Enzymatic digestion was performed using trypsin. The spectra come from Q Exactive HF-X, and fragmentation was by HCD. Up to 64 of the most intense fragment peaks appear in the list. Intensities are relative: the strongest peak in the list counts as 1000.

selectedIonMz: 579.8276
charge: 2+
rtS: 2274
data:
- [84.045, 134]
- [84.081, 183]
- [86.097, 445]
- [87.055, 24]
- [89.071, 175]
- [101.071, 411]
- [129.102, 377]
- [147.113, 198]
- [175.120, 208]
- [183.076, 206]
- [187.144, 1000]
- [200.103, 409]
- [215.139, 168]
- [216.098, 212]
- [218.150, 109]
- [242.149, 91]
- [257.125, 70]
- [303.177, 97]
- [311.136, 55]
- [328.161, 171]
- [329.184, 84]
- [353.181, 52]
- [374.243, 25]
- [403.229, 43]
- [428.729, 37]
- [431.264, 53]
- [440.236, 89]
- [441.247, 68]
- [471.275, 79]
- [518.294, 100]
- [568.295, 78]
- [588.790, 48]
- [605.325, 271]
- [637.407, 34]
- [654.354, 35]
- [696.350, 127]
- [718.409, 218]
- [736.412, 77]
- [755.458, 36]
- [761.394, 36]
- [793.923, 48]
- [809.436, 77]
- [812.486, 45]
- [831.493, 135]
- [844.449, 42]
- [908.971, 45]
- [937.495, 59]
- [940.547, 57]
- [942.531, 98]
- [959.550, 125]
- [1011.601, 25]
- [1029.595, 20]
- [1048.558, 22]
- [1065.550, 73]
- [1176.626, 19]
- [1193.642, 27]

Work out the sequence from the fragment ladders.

Given a precursor m/z of 579.8276 and a charge of 2+, the neutral mass equals 1157.641 Da.

Reading from the C-terminal end, the y series starts at water plus a proton (19.018):
y1 147.113: +128.095 = K
y3 374.243: +227.130 = a gap (could be A + R, or L/I + N, or Q + V, in either order)
y4 431.264: +57.021 = G
y5 518.294: +87.030 = S
y6 605.325: +87.031 = S
y7 718.409: +113.084 = L/I
y8 831.493: +113.084 = L/I
y9 959.550: +128.057 = Q
Going from the last y ion to the whole peptide (MH+): 199.10 = a gap (could be A + Q, in either order)

b series read N-terminus first; origin at a proton (1.007):
b2 200.103: +199.096 = a gap (could be A + Q, in either order)
b3 328.161: +128.058 = Q
b4 441.247: +113.086 = L/I

Reading, N- to C-terminus: <gap 199.096>QLLSSG<gap 227.130>K (unresolved stretches are given as masses). L = Leu or Ile.

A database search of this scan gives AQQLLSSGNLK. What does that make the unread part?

199.096: AQ, 199.096 by calculation
227.130: NL, 227.127 by calculation
The peptide's calculated mass is 1157.640 Da.

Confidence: 0.99
Fragment ions: y1 +K = 147.113 | y3 +NL = 374.243 | y4 +G = 431.264 | y5 +S = 518.294 | y6 +S = 605.325 | y7 +L = 718.409 | y8 +L = 831.493 | y9 +Q = 959.550 | b2 +AQ = 200.103 | b3 +Q = 328.161 | b4 +L = 441.247 | y1-H2O = 129.102 | y9-NH3 = 942.531 | y9-H2O²⁺ = 471.275 | b2-NH3 = 183.076 | b3-NH3 = 311.136 | immonium Q-NH3 = 84.045 | immonium K-NH3 = 84.081 | immonium L/I = 86.097 | immonium N = 87.055 | immonium Q = 101.071
Probable second peptide in the scan: TITNLQQQIQQHQR, charge 3, m/z 579.31; its peaks: y1 = 175.120 | b2 = 215.139 | y2 = 303.177 | y3 = 440.236 | y4 = 568.295 | y5 = 696.350 | y6 = 809.436 | y7 = 937.495 | y8 = 1065.550